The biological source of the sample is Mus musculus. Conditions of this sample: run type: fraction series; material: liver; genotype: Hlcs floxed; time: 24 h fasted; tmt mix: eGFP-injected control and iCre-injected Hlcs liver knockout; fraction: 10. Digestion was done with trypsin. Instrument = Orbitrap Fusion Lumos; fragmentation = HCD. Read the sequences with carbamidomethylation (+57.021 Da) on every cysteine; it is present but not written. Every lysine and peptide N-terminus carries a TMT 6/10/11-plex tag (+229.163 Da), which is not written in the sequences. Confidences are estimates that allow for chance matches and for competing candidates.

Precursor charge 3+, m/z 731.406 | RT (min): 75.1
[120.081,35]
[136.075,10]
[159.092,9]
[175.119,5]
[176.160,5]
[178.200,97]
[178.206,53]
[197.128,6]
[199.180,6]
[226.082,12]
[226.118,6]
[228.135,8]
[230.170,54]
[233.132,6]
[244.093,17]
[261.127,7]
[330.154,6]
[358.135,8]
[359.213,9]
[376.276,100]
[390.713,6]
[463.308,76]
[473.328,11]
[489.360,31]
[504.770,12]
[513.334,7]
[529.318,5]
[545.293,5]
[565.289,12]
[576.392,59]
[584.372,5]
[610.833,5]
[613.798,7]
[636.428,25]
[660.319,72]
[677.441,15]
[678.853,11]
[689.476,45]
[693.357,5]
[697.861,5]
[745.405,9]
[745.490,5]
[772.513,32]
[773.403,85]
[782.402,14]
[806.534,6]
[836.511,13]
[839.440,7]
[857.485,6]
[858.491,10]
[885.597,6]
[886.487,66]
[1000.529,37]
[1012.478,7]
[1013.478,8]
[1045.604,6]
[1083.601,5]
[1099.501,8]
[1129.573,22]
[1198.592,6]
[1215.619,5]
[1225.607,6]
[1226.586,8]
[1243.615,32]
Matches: {"EWDLLNENIM(ox)LLSK": "99%"}
Calculated mass: 2191.1964 Da | Explained intensity: 63% | Cleavages seen: 13 of 13 | Protein: 26S proteasome non-ATPase regulatory subunit 12 (Psmd12, Q9D8W5) | Residues: 79-92 | Observed mass: 2191.196 Da
Identified fragments:
376.276,y_1
773.403,b_4
463.308,y_2
660.319,b_3
886.487,b_5
576.392,y_3
230.170,tag ion
689.476,y_4
1000.529,b_6
772.513,y_5-CH4SO
1243.615,b_8
1129.573,b_7
244.093,internal-NE
836.511,y_5
226.082,internal-NE-H2O
858.491,a_5
159.092,imm. W
745.405,a_4
359.213,b_1
358.135,internal-NEN
1226.586,b_8-NH3
228.135,internal-LN
261.127,internal-IM(ox)
233.132,internal-IM(ox)-CO
885.597,y_6-CH4SO
1225.607,b_8-H2O
1215.619,a_8
545.293,b_2